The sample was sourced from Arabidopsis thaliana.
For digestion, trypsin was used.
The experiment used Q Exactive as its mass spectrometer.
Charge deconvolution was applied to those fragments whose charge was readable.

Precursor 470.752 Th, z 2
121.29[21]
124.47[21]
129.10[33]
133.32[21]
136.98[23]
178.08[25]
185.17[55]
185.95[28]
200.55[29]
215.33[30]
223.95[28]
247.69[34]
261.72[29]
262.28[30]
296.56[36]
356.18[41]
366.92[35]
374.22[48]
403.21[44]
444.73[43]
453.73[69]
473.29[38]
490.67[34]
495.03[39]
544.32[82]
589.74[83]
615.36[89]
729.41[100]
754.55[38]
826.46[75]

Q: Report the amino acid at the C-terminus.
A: Arginine, R.

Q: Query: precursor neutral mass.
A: From (m/z − 1.00728) × 2 we get 939.489 Da.

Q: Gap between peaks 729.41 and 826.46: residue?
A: They sit 97.05 apart, and that matches proline (P) (residue mass 97.05).

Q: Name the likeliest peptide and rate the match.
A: NPNAAVQAR
Posterior probability: 0.99

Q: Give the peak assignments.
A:
- y3, 374.22
- y4, 473.29
- y5, 544.32
- y6, 615.36
- y7, 729.41
- y8, 826.46

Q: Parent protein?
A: U1 small nuclear ribonucleoprotein 70 kDa (RNU1, Q42404), residues 11 to 19; number of other genes with the same peptide: 2.

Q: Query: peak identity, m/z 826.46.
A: Peak m/z 826.46 -> y8: the last 8 residues (PNAAVQAR), charge 1+.

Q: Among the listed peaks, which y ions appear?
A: y3, y4, y5, y6, y7 and y8.

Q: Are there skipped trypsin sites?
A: Missed sites: 0.